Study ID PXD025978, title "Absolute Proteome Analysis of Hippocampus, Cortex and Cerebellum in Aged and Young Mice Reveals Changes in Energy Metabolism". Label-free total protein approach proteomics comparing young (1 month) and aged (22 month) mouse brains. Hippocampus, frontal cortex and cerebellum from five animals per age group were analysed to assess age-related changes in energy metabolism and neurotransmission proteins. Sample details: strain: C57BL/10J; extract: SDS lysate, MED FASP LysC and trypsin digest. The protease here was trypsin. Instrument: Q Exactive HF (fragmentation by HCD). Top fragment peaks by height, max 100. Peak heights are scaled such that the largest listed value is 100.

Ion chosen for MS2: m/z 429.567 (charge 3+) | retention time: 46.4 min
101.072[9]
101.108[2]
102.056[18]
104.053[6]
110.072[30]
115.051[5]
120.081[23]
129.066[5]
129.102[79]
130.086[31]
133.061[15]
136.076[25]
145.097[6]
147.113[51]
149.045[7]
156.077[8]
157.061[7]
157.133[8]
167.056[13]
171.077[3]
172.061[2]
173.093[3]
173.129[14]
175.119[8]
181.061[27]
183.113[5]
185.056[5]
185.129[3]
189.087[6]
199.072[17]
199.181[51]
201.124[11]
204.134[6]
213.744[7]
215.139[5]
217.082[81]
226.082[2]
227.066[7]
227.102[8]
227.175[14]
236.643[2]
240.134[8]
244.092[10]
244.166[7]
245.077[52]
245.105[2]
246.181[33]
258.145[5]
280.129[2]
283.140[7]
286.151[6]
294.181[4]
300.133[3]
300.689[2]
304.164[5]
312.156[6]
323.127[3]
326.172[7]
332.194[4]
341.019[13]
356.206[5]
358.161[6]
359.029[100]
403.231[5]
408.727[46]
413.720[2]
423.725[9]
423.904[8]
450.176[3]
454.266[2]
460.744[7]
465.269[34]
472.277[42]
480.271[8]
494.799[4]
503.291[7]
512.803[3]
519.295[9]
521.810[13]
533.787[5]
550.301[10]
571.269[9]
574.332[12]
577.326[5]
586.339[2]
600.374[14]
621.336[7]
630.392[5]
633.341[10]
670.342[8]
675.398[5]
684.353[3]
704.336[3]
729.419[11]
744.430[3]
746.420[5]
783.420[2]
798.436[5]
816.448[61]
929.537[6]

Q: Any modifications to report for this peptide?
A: None.

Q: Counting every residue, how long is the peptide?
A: 11 amino acid residues.

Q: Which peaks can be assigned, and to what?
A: a2+ at 217.08, y1-H2O+ at 129.10, y7+ at 816.45, b2+ at 245.08, y1+ at 147.11, y7++ at 408.73, y4+ at 472.28, y8++ at 465.27, y2+ at 246.18, y1-NH3+ at 130.09, E immonium at 102.06, y5+ at 600.37, y9++ at 521.81, y6+ at 729.42, b2-H2O+ at 227.07, int(PEV) at 326.17, b3+ at 358.16, y8+ at 929.54, y7-H2O+ at 798.44, y6-H2O++ at 356.21, y10-H2O++ at 577.33, y9-H2O++ at 512.80, y4-H2O+ at 454.27, K immonium at 101.11, y4++ at 236.64, y5++ at 300.69

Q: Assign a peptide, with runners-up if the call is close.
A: DELLSEKPEVK - 99%

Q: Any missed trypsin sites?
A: There are none.